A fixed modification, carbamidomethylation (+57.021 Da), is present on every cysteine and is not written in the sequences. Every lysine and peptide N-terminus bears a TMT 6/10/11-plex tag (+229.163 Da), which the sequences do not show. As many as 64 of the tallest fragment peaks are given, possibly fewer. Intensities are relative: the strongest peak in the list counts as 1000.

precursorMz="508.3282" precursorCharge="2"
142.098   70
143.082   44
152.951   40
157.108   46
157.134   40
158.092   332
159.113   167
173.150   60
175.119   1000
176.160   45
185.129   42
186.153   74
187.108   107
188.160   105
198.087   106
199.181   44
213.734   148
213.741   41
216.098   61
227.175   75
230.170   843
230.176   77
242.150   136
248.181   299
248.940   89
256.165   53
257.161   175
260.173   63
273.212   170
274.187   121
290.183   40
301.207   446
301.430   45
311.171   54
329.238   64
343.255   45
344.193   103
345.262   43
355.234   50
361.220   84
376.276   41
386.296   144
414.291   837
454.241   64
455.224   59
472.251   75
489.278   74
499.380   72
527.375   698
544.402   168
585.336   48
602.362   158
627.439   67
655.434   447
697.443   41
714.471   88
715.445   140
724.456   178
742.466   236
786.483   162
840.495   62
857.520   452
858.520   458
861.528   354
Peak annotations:
y1-H2O 157.108
y1-NH3 158.092
SV-CO internal 159.113
y1 175.119
SV internal 187.108
QS-H2O internal 198.087
LL-CO internal 199.181
QS internal 216.098
LL internal 227.175
whole tag 230.170
LQ internal 242.150
y2-NH3 257.161
a1 273.212
y2 274.187
b1 301.207
y3-NH3 344.193
LLQ internal 355.234
y3 361.220
a2 386.296
b2 414.291
y4-NH3 472.251
y4 489.278
a3 499.380
b3 527.375
y5-NH3 585.336
y5 602.362
a4 627.439
b4 655.434
a5 714.471
y6 715.445
b5-H2O 724.456
b5 742.466
Candidates:
* ALLQSVR (99%)
PTMs: only the fixed ones
Monoisotopic mass: 1014.6389 Da
Backbone bonds with an ion: 6 of 6
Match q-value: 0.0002
Observed mass: 1014.642 Da
Order not shown by the fragments: none

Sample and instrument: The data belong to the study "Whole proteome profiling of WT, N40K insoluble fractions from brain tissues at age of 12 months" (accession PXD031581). The origin of the sample is Mus musculus. Experimental condition: run type: fraction series; material: hippocampus; time: 12 months of age; extract: RIPA-insoluble fraction (8 M urea, 2% SDS); tmt mix: wild type and N40K transgenic; fraction: 28. Proteins were subjected to digestion with trypsin. The instrument was Q Exactive HF, and the fragmentation method was HCD.